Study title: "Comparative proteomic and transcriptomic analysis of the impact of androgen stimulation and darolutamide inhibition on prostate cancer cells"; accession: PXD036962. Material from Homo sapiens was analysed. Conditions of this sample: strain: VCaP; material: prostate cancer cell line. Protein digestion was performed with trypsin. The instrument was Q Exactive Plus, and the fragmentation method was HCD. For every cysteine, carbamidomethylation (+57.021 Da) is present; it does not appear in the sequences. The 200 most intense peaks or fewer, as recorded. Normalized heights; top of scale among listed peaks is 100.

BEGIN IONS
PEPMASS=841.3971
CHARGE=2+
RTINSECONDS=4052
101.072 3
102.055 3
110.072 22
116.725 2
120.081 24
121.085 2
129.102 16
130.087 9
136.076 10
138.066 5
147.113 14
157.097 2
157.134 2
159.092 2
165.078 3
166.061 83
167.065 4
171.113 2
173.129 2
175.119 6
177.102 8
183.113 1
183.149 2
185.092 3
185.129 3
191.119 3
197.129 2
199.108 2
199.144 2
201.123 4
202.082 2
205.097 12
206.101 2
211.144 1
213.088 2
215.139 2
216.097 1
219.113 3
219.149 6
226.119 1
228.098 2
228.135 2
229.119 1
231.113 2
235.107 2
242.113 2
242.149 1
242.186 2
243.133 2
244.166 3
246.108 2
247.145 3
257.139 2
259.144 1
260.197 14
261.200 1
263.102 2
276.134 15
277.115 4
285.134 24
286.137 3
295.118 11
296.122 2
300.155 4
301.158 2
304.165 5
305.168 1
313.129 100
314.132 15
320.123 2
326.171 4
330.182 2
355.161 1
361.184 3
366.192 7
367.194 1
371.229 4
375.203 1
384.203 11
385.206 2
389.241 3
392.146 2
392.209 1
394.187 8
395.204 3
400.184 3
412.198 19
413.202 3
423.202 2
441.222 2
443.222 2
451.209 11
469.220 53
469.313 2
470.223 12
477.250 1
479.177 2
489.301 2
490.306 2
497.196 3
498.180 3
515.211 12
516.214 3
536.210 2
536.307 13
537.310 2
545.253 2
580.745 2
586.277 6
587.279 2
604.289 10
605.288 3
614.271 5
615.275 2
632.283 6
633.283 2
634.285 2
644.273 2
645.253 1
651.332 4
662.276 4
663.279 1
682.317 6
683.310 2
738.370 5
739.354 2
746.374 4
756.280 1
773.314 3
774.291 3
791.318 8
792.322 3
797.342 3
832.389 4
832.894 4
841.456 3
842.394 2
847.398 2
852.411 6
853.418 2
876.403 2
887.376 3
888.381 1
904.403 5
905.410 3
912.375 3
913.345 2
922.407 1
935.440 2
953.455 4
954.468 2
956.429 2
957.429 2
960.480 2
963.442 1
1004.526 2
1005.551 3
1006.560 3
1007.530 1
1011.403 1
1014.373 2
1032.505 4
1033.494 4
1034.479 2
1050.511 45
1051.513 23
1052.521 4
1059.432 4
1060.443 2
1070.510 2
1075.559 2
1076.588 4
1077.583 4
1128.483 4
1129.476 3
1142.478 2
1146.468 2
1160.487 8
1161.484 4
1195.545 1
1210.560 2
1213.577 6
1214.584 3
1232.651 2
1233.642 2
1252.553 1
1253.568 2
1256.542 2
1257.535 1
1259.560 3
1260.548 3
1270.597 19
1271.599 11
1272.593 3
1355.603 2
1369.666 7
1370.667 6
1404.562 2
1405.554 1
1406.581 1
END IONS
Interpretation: (fo)-HFVGYPTNSDFELK, high, 90%
Modifications: formylation on the N-terminus | Formula: C78H108N18O24 | Monoisotopic mass: 1680.7784 Da | Share of listed intensity explained: 71% | Bonds covered: 13 of 13 | Organism: Homo sapiens | Neutral mass: 1680.780 Da
Fragment ions:
- 147.113: y1
- 260.197: y2
- 389.241: y3
- 536.307: y4
- 651.332: y5
- 738.370: y6
- 852.411: y7
- 953.455: y8
- 1050.511: y9
- 1213.577: y10
- 1270.597: y11
- 1369.666: y12
- 166.061: b1
- 313.129: b2
- 412.198: b3
- 469.220: b4
- 632.283: b5
- 129.102: y1-H2O
- 130.087: y1-NH3
- 242.186: y2-H2O
- 371.229: y3-H2O
- 935.440: y8-H2O
- 1032.505: y9-H2O
- 1033.494: y9-NH3
- 1253.568: y11-NH3
- 295.118: b2-H2O
- 394.187: b3-H2O
- 451.209: b4-H2O
- 614.271: b5-H2O
- 1128.483: b10-H2O
- 138.066: a1
- 285.134: a2
- 384.203: a3
- 441.222: a4
- 604.289: a5
- 832.389: p-H2O 2+
- 157.097: int. VG
- 171.113: int. PT-CO
- 199.108: int. PT
- 202.082: int. NS
- 215.139: int. EL-CO
- 216.097: int. TN
- 219.149: int. FV-CO
- 235.107: int. DF-CO
- 243.133: int. EL
- 247.145: int. FV
- 263.102: int. DF
- 304.165: int. FVG
- 392.146: int. DFE
- 400.184: int. PTNS
- 479.177: int. SDFE
- 515.211: int. PTNSD
- 662.276: int. PTNSDF
- 102.055: imm(E)
- 110.072: imm(H)
- 120.081: imm(F)
- 136.076: imm(Y)
- 121.085: imm(F) 13C
- 167.065: b1 13C
- 261.200: y2 13C
- 286.137: a2 13C
- 296.122: b2-H2O 13C
- 305.168: int. FVG 13C
- 314.132: b2 13C
- 385.206: a3 13C
- 413.202: b3 13C
- 470.223: b4 13C
- 516.214: int. PTNSD 13C
- 537.310: y4 13C
- 605.288: a5 13C
- 615.275: b5-H2O 13C
- 633.283: b5 13C
- 663.279: int. PTNSDF 13C
- 832.894: p-H2O 2+ 13C
- 853.418: y7 13C
- 1051.513: y9 13C
- 1052.521: y9 13C2
- 1129.476: b10-H2O 13C
- 1214.584: y10 13C
- 1271.599: y11 13C
- 1272.593: y11 13C2
- 1370.667: y12 13C